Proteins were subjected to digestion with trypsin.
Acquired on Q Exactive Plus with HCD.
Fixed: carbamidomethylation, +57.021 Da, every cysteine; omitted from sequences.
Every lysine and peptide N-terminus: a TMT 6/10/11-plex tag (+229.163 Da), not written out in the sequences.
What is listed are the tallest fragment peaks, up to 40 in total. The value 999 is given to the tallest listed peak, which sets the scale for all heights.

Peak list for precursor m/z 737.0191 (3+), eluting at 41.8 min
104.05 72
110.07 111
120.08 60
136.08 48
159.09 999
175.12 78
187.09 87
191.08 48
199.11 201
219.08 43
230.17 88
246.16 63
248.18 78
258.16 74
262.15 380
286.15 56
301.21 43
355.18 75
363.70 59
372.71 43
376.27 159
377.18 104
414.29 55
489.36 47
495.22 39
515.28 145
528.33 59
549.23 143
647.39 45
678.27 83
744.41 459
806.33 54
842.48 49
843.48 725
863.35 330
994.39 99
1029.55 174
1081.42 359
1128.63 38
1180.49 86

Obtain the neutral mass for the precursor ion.
2208.035 Da [(m/z − 1.00728) × 3].

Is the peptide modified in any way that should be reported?
No, nothing to report.

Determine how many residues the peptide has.
Residue count: 18.

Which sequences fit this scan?
- AINTDVWVSMGQEGDDSR	99%

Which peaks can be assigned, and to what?
- y_1, 175.12
- y_2, 262.15
- y_3, 377.18
- y_5, 549.23
- y_6, 678.27
- y_7, 806.33
- y_8, 863.35
- y_9, 994.39
- y_10, 1081.42
- y_11, 1180.49
- b_1, 301.21
- b_2, 414.29
- b_3, 528.33
- b_5, 744.41
- b_6, 843.48
- b_7, 1029.55
- b_8, 1128.63
- internal SM-CO, 191.08
- internal SM, 219.08
- internal VW-CO, 258.16
- internal VW, 286.15
- Imm-M, 104.05
- Imm-W, 159.09
- cleaved tag, 230.17